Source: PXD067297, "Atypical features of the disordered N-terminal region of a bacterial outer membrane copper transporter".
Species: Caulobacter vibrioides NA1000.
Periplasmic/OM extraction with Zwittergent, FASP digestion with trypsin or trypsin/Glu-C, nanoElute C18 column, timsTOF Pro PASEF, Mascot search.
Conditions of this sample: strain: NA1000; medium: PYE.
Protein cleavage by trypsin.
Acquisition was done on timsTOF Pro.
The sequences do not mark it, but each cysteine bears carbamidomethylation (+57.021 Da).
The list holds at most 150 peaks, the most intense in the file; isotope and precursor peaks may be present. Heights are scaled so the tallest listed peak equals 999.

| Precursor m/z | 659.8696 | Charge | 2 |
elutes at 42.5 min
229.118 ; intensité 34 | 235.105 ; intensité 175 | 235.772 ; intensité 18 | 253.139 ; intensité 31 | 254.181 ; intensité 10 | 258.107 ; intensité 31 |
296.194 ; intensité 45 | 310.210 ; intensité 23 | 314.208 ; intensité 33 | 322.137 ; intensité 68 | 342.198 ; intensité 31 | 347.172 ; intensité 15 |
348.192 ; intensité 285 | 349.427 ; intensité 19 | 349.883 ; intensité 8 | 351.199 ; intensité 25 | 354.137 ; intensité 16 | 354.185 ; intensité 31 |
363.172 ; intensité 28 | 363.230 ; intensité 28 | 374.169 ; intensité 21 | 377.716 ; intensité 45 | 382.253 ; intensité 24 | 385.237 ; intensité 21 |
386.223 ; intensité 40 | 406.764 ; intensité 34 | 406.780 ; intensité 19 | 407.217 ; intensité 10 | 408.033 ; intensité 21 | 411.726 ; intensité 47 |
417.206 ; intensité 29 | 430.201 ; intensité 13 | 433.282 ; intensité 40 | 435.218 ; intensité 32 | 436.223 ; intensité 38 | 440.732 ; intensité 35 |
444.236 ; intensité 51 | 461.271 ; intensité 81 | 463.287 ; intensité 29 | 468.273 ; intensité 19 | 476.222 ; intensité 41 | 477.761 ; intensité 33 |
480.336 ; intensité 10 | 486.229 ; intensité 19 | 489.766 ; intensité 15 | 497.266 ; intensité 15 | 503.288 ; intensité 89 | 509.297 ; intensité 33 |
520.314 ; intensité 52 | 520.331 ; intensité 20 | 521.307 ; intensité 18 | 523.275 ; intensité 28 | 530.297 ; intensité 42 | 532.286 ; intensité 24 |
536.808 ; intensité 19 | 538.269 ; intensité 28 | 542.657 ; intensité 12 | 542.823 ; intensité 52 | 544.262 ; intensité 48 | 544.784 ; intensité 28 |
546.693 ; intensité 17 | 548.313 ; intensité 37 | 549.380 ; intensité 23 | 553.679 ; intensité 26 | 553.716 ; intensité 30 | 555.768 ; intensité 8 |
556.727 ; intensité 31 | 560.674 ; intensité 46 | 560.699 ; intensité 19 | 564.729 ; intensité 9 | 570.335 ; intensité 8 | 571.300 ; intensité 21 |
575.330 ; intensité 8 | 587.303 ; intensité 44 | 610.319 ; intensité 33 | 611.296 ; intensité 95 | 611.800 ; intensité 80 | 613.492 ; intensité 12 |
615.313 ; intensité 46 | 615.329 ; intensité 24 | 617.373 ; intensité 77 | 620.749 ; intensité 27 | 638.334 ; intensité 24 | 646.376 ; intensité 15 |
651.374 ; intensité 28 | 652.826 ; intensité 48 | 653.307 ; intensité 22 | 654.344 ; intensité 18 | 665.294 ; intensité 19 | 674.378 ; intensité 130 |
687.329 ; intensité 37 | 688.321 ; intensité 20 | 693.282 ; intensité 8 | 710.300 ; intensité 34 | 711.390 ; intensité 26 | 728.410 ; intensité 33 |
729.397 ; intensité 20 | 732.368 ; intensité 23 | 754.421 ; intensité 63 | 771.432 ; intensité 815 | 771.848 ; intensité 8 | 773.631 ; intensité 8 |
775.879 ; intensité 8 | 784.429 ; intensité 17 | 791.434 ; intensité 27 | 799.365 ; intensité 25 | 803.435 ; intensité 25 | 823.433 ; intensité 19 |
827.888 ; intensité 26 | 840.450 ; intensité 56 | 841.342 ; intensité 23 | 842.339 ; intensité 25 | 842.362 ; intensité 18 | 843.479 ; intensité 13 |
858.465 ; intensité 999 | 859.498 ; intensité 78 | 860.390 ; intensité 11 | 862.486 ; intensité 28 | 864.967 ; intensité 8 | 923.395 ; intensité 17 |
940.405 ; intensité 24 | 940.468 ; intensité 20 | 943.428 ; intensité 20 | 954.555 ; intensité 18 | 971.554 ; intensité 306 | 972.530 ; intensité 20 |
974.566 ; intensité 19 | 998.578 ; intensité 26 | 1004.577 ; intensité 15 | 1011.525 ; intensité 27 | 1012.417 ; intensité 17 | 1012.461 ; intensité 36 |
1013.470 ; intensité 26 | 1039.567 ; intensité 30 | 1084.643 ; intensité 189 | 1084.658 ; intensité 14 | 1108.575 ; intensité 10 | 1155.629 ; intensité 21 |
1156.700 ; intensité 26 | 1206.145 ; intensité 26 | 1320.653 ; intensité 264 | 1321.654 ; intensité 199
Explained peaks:
y8	858.465
y7	771.432
y9	971.554
b3	348.192
y10	1084.643
b2	235.105
y6	674.378
b4	461.271
y5	617.373
y7-NH3	754.421
y8-H2O	840.450
a5	520.314
y10^2	542.823
y7-NH3^2	377.716
b5-H2O	530.297
y7^2	386.223
a4	433.282
b5	548.313
internal-VE	229.118
y9-NH3^2	477.761
internal-LLS	314.208
b8	803.435
Ranked matches:
* YALLSPGTLVER | very high, 99%
Modifications: none; Calculated monoisotopic mass: 1317.7293 Da; Mass error: -3.5 ppm; Share of listed intensity explained: 51%; Bond coverage: 7 of 11; Protein: DUF4139 domain-containing protein (CCNA_01089, A0A0H3C7A5); Position in protein: 143-154; Cleavage: one end was not made by the enzyme; Order taken from the database: Y1-A2, L9-R12